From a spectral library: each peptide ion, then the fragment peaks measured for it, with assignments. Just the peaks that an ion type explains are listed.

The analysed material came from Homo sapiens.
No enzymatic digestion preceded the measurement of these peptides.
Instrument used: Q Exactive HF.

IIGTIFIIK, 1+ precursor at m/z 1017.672
84.081	18	K-NH3 immonium
86.097	100	L/I immonium
120.081	22	F immonium
129.102	25	y1-H2O
147.113	21	y1
199.180	50	a2
215.139	14	internal TI
227.175	67	b2
233.165	18	internal IF-CO
254.149	69	internal IGT-H2O
260.197	49	y2
261.159	71	internal IF
272.160	52	internal IGT
284.199	12	b3
344.198	8	internal TIF-H2O
357.249	19	a4
362.208	16	internal TIF
367.234	88	b4-H2O
373.282	26	y3
374.244	53	internal IFI
385.244	80	b4
419.227	60	internal GTIF
470.333	15	a5
475.292	7	internal TIFI
480.318	30	b5-H2O
498.326	25	b5
520.349	62	y4
617.405	27	a6
627.385	81	b6-H2O
633.433	12	y5
645.396	54	b6
791.498	14	y7
Confidence: near certain, 99%